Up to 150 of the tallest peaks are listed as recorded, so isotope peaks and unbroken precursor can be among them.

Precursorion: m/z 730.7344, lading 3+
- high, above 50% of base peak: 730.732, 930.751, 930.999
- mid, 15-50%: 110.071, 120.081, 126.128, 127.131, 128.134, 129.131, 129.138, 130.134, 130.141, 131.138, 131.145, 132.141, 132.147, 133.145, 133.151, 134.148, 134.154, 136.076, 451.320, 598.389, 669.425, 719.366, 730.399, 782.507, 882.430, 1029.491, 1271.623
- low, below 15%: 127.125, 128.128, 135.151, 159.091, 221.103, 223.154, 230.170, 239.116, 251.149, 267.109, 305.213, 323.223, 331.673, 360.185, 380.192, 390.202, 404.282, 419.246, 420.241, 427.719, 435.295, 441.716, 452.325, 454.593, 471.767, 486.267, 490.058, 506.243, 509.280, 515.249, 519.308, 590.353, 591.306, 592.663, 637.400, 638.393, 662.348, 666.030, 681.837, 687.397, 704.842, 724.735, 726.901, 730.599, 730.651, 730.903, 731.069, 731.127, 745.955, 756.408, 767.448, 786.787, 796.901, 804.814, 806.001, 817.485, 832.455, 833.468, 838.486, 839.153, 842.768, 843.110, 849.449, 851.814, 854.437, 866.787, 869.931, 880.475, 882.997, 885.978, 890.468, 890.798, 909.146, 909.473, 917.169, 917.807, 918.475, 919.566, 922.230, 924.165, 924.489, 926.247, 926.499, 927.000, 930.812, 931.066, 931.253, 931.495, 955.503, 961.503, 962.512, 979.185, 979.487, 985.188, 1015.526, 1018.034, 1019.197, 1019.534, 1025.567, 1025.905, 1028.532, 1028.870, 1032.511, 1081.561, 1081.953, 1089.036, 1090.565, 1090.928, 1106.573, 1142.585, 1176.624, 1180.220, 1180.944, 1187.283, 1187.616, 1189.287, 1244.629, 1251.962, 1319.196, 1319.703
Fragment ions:
immonium H: 110.07
immonium F: 120.08
reporter ion: 126.13
reporter ion: 127.13
reporter ion: 127.13
reporter ion: 128.13
reporter ion: 128.13
reporter ion: 129.13
reporter ion: 129.14
reporter ion: 130.13
reporter ion: 130.14
reporter ion: 131.14
reporter ion: 131.15
reporter ion: 132.14
reporter ion: 132.15
reporter ion: 133.15
reporter ion: 133.15
reporter ion: 134.15
reporter ion: 134.15
reporter ion: 135.15
immonium Y: 136.08
tag ion: 305.21
int(LEH): 380.19
int(FLE): 390.20
b1: 420.24
y1: 451.32
y1 13C: 452.33
b3: 591.31
y2: 598.39
b4: 662.35
y3: 669.43
b10^2+: 704.84
b5: 719.37
p-H2O^3+: 724.74
p^3+: 730.73
p^3+ 13C: 731.07
y10-NH3^2+: 756.41
y4: 782.51
b12^2+: 796.90
a6: 854.44
b6: 882.43
y13^2+: 885.98
y5: 919.57
b7: 1029.49
b8: 1142.59
b9: 1271.62
Peptide: (tmtpro)-N(deam)NGAGYFLEHLAFK(tmtpro) - probable, 95%
Formula: C90[13C]14H154N20[15N]4O27
Precursor mass error: +2.2 ppm
Cleavages seen: 12 of 13
From protein: Cytochrome b-c1 complex subunit 1, mitochondrial (UQCRC1, P31930)
Species: Homo sapiens
Neutral mass: 2189.181 Da
Order taken from the database: N2-G3

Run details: The biological source of the sample is Homo sapiens. The sample: run type: fraction series; material: spinal cord tissue; extract: high-pH reversed-phase peptide fraction; fraction: 06. Proteins were digested with trypsin. Instrument: Orbitrap Astral, HCD.